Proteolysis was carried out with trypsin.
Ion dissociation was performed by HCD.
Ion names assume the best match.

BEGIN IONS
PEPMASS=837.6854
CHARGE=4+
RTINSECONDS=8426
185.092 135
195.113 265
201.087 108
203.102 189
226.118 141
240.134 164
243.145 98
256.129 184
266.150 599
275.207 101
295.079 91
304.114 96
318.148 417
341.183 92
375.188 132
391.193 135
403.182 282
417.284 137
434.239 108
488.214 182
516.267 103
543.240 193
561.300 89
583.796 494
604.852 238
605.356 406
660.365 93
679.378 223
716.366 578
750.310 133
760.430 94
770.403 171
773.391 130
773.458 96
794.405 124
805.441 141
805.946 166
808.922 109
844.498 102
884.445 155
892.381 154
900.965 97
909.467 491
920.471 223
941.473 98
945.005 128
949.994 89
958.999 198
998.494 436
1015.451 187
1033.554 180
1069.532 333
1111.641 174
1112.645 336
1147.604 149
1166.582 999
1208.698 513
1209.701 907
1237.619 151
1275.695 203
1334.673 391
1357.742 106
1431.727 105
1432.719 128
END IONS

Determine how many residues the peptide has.
32 residues in total.

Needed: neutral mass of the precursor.
With 1.00728 as the proton mass, (m/z − 1.00728) × 4 = 3346.712 Da.

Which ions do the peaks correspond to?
[(185.092, "b2-H2O"), (195.113, "internal PP"), (201.087, "internal AE"), (203.102, "b2"), (226.118, "internal PAG"), (240.134, "internal PAA"), (243.145, "internal NK"), (256.129, "b3-H2O"), (266.150, "internal PPA"), (275.207, "y2"), (304.114, "internal TSD"), (341.183, "internal PAAT"), (375.188, "a4"), (403.182, "b4"), (417.284, "y4"), (434.239, "internal PPAPA"), (488.214, "internal PAGFD"), (516.267, "b5"), (543.240, "internal PAATSD"), (583.796, "y11++"), (679.378, "y6"), (716.366, "y14++"), (794.405, "y7"), (909.467, "b17++"), (920.471, "b8"), (941.473, "y8"), (949.994, "b18-H2O++"), (958.999, "b18++"), (998.494, "y9"), (1033.554, "b9"), (1069.532, "y10"), (1147.604, "b10"), (1166.582, "y11"), (1237.619, "y12"), (1275.695, "b11"), (1334.673, "y13"), (1431.727, "y14"), (1432.719, "y14 iso1")]

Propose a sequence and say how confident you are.
1) TTAELKEFLNKPAATSDVPPAPAGFDFDAAKK | 99%